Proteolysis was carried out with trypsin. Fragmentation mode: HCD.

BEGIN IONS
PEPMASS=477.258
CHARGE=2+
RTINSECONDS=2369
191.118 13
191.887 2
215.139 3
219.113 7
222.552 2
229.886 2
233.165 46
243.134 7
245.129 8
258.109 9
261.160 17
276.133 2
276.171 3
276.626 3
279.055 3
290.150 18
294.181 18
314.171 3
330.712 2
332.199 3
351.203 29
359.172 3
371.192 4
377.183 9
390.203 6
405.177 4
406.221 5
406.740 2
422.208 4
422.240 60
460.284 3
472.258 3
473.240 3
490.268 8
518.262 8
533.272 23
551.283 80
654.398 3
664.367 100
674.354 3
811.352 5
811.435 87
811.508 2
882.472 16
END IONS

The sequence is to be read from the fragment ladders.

Taking the precursor at m/z 477.258 with its charge of 2+, we get a neutral mass of 952.501 Da.

y series, reading in from the C-terminus, initial value water plus a proton (19.018):
y2 294.181: +275.163 = maybe F + K; order not shown
y3 351.203: +57.022 = G
y4 422.240: +71.037 = A
y5 551.283: +129.043 = E
y6 664.367: +113.084 = L/I
y7 811.435: +147.068 = F
y8 882.472: +71.037 = A
Delta mass, final y ion to intact peptide (MH+): 71.04 = A

Result: AAFLEAG(275.163 Da), incomplete where a mass is shown. Leu and Ile weigh the same, so both are written L.

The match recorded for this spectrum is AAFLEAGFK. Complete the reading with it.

FK accounts for the 275.163 gap (calc. 275.163).
Total: 952.502 Da calculated, 952.501 Da from the precursor.

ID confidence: high
Peak assignments: 294.181 is y2, 351.203 is y3, 422.240 is y4, 551.283 is y5, 664.367 is y6, 811.435 is y7, 406.221 is y7^2, 882.472 is y8, 290.150 is b3, 276.171 is y2-H2O, 533.272 is y5-H2O, 191.118 is int AF-CO, 215.139 is int LE-CO, 219.113 is int AF, 233.165 is int FL-CO, 243.134 is int LE, 258.109 is int EAG, 261.160 is int FL, 276.133 is int AGF, 314.171 is int LEA, 332.199 is int AFL, 371.192 is int LEAG, 390.203 is int FLE, 405.177 is int EAGF